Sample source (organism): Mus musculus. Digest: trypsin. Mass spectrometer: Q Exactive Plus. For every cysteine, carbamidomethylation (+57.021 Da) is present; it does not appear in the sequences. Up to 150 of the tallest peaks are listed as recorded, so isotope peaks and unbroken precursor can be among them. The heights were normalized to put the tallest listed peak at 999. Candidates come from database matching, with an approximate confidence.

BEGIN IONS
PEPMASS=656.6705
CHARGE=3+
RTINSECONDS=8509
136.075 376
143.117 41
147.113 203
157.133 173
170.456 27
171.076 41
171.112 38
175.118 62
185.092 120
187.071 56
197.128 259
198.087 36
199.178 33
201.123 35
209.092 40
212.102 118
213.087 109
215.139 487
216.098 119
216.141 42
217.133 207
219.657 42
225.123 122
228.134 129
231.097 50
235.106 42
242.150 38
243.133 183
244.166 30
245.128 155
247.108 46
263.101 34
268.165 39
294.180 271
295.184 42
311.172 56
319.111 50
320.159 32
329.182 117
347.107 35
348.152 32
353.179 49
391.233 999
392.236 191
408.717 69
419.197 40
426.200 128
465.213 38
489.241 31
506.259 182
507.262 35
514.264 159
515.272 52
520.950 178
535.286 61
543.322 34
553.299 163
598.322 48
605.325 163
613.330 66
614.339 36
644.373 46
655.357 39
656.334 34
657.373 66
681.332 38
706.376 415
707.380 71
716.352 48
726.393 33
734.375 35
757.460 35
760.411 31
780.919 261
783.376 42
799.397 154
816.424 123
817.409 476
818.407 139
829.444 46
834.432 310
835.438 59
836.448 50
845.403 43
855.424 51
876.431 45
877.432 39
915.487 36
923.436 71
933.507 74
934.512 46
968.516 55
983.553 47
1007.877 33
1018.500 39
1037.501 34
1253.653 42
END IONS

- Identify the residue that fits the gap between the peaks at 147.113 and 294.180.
  The match is phenylalanine (F): gap 147.067, residue mass 147.068.

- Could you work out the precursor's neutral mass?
  Neutral mass: 1966.990 Da; formula: (m/z − 1.00728) × 3.

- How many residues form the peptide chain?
  Peptide length = 17 residues.

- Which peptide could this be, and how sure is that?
    EIINTYTEAVQTVDPFK, 0.99

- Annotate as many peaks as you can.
  147.113 = y1; 294.180 = y2; 391.233 = y3; 506.259 = y4; 605.325 = y5; 706.376 = y6; 834.432 = y7; 933.507 = y8; 243.133 = b2; 734.375 = b6; 816.424 = y7-18; 408.717 = y7-18^2; 915.487 = y8-18; 225.123 = b2-18; 553.299 = b5-18; 716.352 = b6-18; 817.409 = b7-18; 215.139 = a2; 143.117 = int AV-28; 171.112 = int AV; 185.092 = int DP-28; 198.087 = int NT-18; 201.123 = int TV; 213.087 = int DP; 216.098 = int NT; 217.133 = int PF-28; 228.134 = int IN; 231.097 = int TE; 245.128 = int PF; 311.172 = int INT-18; 329.182 = int INT; 136.075 = immonium Y; 216.141 = a2+i; 295.184 = y2+i; 392.236 = y3+i; 507.262 = y4+i; 707.380 = y6+i; 818.407 = b7-18+i; 835.438 = y7+i; 836.448 = y7+2i; 934.512 = y8+i

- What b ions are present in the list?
  b2 and b6.

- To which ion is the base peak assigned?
  What appears at m/z 391.233 is y3, namely the last 3 residues (PFK), charge 1+.